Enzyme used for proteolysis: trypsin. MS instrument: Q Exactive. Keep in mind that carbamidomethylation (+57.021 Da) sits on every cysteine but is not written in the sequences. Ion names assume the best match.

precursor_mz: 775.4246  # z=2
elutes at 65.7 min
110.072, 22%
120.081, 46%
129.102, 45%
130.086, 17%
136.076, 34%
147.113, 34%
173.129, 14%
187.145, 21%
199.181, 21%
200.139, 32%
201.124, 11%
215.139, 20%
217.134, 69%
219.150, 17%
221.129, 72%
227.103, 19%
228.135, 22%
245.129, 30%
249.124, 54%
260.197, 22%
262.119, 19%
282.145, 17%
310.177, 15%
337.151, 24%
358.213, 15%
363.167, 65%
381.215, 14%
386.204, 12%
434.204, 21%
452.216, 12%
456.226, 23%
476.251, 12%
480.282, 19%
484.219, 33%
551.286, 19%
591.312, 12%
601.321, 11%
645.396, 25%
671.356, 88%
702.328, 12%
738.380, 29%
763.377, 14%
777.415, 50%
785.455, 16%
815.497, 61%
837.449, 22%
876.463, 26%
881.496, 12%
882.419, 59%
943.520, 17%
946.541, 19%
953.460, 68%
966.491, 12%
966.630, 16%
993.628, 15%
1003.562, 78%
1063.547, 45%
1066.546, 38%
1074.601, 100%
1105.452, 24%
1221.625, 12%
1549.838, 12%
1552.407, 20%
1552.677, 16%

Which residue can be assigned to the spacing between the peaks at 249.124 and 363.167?
Peak-to-peak difference 114.043; matches asparagine (N), residue mass 114.043.

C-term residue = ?
Lysine, K.

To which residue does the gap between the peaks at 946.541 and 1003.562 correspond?
The gap comes to 57.021. The residue that fits is glycine (G), residue mass 57.021.

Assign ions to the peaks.
147.113,y1
260.197,y2
645.396,y6
815.497,y8
946.541,y9
1003.562,y10
1074.601,y11
249.124,b2
363.167,b3
476.251,b4
129.102,y1-H2O
130.086,y1-NH3
221.129,a2
1549.838,parent
386.204,int. LSNA
120.081,imm F

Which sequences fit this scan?
TFNIAGMGLSNAIIK
ID confidence: near certain
Alternative assignments: none
Apparently also in the isolation window: VFDGLGKPIDGYPEVFSSELR [z=3] - y5 591.312, y6 738.380, y7 837.449, y8 966.491, y9 1063.547